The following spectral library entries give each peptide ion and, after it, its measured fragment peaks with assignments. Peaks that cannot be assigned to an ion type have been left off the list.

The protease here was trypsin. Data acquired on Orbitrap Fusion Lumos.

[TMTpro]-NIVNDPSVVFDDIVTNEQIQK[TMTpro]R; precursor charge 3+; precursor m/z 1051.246
175.12	7	y_1
284.16	5	int. PSV
419.26	39	b_1
477.20	6	int. VFDD
488.81	6	y_5^2+
504.34	9	a_2
532.34	32	b_2
631.41	39	b_3
660.88	5	y_8^2+
710.41	9	y_9^2+
718.45	6	y_3-17
735.48	9	y_3
745.45	21	b_4
766.95	7	y_10^2+
767.46	11	y_10^2+ iso1
824.47	13	y_11^2+
848.56	7	y_4
860.48	100	b_5
955.51	7	y_13^2+
956.02	12	y_13^2+ iso1
976.62	11	y_5
1026.55	10	b_7-18
1044.56	9	b_7
1045.57	17	parent-17^3+
1137.63	5	y_17-18^2+
1143.63	18	b_8
1146.63	34	y_17^2+
1219.70	15	y_7
1242.70	9	b_9
1320.76	22	y_8
1419.82	20	y_9
1532.91	10	y_10
1619.82	7	b_12
1762.97	8	y_12
1763.96	10	y_12 iso1
1910.03	12	y_13
2009.08	5	y_14
2010.10	10	y_14 iso1
Confidence: almost certain, 99%

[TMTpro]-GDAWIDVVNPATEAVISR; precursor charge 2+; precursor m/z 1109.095
175.12	12	y_1
245.12	4	y_2-17
262.15	8	y_2
305.21	6	cleaved tag
358.21	4	y_3-17
362.24	15	b_1
375.23	9	y_3
470.22	7	int. PATEA
474.30	8	y_4
477.26	100	b_2
520.31	9	a_3
545.34	38	y_5
548.30	60	b_3
569.29	8	int. PATEAV
674.38	9	y_6
706.38	28	a_4
734.38	78	b_4
775.43	8	y_7
819.47	6	a_5
846.46	6	y_8
847.46	43	b_5
926.50	6	y_9-17
943.52	68	y_9
962.49	83	b_6
1033.56	5	a_7
1040.53	10	y_10-17
1057.56	44	y_10
1061.56	39	b_7
1100.09	4	parent-18^2+
1100.59	33	parent-17^2+
1156.63	31	y_11
1157.63	35	y_11 iso1
1160.63	32	b_8
1255.70	67	y_12
1256.70	83	y_12 iso1
1274.67	29	b_9
1275.67	32	b_9 iso1
1353.70	6	b_10-18
1370.73	44	y_13
1371.73	66	b_10
1483.81	27	y_14
1484.81	45	y_14 iso1
1669.89	11	y_15
1740.93	25	y_16
Confidence: almost certain, 99%

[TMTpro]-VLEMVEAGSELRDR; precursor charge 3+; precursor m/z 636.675
175.12	60	y_1
229.12	7	int. VE
243.13	5	int. LE
272.14	5	y_2-18
280.17	20	y_4^2+
290.15	8	y_2
305.21	14	cleaved tag
374.17	5	int. LEM
376.29	11	a_1
388.21	9	y_6^2+
404.28	31	b_1
416.71	5	y_7^2+
452.23	54	y_8^2+
516.76	8	y_9^2+
517.26	9	y_9^2+ iso1
517.37	25	b_2
542.30	6	y_4-17
566.29	9	y_10^2+
631.01	16	parent-17^3+
631.81	22	y_11^2+
646.41	100	b_3
752.87	24	y_13^2+
753.37	29	y_13^2+ iso1
758.38	11	y_6-17
777.45	75	b_4
815.40	32	y_7-17
903.46	15	y_8
1005.56	12	b_6
1014.49	7	y_9-18
1015.48	29	y_9-17
1032.51	14	y_9
1114.55	9	y_10-17
1115.55	11	y_10-17 iso1
1245.59	11	y_11-17
1374.63	7	y_12-17
1487.72	11	y_13-17
Confidence: almost certain, 99%

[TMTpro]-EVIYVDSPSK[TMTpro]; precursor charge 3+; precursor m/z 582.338
136.08	39	Y immonium
157.10	4	int. SP-28
185.09	5	int. SP
203.07	2	int. DS
215.10	3	int. VD
235.14	7	int. YV-28
263.14	6	int. YV
305.21	4	cleaved tag
318.21	29	y_3^2+
352.72	2	y_4-18^2+
361.72	3	y_4^2+
378.17	7	int. YVD
406.26	2	a_1
410.23	2	y_5-18^2+
434.26	25	b_1
451.32	22	y_1
505.33	5	a_2
520.34	3	y_2-18
533.33	59	b_2
538.35	52	y_2
617.39	2	y_3-18
618.41	7	a_3
635.41	47	y_3
646.41	100	b_3
704.42	1	y_4-18
722.44	10	y_4
781.48	5	a_4
809.47	41	b_4
819.45	6	y_5-18
837.46	12	y_5
908.54	5	b_5
918.52	1	y_6-18
936.53	1	y_6
1023.57	7	b_6
1092.59	1	b_7-18
1110.61	2	b_7
Confidence: almost certain, 99%